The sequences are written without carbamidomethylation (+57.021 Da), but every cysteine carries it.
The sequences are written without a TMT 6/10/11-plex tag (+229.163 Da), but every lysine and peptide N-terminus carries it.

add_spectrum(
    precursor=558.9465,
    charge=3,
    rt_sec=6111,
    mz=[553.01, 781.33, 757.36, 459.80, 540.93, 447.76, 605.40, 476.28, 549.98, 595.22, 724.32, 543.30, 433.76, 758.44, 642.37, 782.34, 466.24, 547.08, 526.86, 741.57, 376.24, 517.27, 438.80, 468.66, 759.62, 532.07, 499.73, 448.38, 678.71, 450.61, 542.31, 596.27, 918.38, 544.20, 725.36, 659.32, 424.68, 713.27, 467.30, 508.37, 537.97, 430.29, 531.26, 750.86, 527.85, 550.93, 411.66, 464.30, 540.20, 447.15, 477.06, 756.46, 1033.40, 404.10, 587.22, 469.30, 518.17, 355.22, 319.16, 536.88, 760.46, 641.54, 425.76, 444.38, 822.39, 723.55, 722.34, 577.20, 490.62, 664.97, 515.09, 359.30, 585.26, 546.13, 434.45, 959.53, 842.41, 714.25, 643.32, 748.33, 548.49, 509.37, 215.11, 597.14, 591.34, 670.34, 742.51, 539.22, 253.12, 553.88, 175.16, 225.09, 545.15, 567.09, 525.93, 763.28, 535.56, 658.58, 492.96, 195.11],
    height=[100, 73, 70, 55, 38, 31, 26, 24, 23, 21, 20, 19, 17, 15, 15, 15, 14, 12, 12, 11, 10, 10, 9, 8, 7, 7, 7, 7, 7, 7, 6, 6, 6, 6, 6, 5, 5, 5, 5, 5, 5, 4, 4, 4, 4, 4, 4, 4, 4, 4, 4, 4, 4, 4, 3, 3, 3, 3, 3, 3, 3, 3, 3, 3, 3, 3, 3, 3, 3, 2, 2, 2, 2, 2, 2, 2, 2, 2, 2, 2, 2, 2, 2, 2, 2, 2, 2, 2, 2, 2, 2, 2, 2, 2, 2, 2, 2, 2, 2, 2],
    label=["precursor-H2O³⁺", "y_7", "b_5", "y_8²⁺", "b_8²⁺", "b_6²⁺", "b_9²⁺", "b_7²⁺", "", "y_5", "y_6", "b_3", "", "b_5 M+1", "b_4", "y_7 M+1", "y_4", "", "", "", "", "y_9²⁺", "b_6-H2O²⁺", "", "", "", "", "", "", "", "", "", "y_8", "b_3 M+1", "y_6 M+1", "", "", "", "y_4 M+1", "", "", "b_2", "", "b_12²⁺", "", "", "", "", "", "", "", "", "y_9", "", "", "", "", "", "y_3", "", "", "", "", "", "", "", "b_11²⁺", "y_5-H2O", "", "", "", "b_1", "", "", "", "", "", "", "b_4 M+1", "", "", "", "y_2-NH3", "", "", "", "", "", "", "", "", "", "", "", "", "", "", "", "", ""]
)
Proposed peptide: EALVDHGEEFSGR (99%)
Monoisotopic mass: 1673.8212 Da
Matched intensity: 67%
Backbone bonds with an ion: 12 of 12
From protein: Cytochrome P450 2C13, male-specific (Cyp2c13, P20814)
Protein positions: 85-97
Stretches of unproven order: none

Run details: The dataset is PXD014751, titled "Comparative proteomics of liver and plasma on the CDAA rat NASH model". organism=Rattus norvegicus. Experimental condition: strain: Han Wistar (RjHan:WI); time: 12 weeks on diet; diet: CDAA and CSAA animals mixed in one TMT plex. Protease used: trypsin. Recorded with CID fragmentation (instrument: Orbitrap Fusion Lumos). Fragment tolerance: 0.5 m/z.